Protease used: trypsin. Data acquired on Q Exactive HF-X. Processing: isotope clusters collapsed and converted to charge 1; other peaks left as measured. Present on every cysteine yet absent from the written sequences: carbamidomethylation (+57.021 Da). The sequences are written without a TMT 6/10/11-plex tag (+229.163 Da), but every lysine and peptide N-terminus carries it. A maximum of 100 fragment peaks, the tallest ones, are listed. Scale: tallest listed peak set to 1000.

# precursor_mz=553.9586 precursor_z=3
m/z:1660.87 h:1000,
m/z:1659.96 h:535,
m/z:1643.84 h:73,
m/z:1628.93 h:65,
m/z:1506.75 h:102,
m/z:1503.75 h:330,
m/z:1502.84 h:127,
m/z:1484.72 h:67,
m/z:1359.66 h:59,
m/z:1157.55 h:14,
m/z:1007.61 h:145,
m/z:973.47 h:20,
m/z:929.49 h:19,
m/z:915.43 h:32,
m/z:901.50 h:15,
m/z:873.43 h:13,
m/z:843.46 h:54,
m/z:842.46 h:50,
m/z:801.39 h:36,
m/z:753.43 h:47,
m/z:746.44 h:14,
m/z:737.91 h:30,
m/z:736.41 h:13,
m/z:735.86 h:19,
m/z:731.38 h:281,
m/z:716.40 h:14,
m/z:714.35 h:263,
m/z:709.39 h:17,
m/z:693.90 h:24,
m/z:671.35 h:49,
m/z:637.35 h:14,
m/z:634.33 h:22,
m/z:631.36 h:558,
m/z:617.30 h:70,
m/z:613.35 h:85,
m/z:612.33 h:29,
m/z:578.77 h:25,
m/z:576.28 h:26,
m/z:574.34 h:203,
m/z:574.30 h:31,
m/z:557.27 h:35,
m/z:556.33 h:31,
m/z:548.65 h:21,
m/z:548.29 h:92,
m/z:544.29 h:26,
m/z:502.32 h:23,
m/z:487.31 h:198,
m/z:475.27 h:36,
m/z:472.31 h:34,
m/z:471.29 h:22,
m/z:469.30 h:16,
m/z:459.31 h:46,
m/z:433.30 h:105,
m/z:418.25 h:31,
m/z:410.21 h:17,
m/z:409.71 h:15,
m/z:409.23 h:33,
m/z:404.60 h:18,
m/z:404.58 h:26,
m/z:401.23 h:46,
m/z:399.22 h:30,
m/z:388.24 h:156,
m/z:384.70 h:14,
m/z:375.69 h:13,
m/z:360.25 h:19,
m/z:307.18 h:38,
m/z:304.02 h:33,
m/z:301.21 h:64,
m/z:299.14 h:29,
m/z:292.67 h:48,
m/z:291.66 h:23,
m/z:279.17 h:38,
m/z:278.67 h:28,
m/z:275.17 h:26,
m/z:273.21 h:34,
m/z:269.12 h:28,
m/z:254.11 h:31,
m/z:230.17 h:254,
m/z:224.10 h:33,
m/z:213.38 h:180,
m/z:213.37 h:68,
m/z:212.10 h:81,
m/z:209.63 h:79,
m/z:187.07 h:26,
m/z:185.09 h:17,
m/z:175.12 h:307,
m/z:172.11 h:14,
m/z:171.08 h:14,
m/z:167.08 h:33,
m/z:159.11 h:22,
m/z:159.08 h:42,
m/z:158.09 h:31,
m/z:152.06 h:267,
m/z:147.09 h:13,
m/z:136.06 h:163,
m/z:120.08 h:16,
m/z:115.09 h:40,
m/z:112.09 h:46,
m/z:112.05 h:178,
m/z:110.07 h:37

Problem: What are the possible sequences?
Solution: ASVSGPNSPSESRR (secure, 99%)

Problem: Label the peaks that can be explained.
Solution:
631.36 → b5
175.12 → y1
731.38 → y6
714.35 → y6-NH3
230.17 → cleaved tag
574.34 → b4
487.31 → b3
388.24 → b2
613.35 → b5-H2O
209.63 → y3 2+
617.30 → y5-NH3
301.21 → b1
1359.66 → y13
843.46 → b7 iso1
842.46 → b7
401.23 → y3-NH3
459.31 → a3
112.09 → R-NH3 immonium
801.39 → y7-NH3
557.27 → int(PSESR)
273.21 → a1
915.43 → y8-NH3
556.33 → b4-H2O
158.09 → y1-NH3
418.25 → y3
299.14 → int(PNS)
269.12 → int(GPN)
578.77 → y11-NH3 2+
634.33 → y5
929.49 → b8
360.25 → a2
469.30 → b3-H2O
901.50 → a8
409.71 → y7 2+

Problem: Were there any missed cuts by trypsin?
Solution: 1 missed, following R13.

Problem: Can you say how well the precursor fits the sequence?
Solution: The theoretical value, m/z 553.9586, yields a relative error of 0.0 ppm.

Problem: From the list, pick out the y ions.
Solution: y1, y3, y5, y6, y7 and y13.

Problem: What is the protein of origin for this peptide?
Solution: Probable E3 ubiquitin-protein ligase MID2 (MID2, Q9UJV3), residues 109 to 122.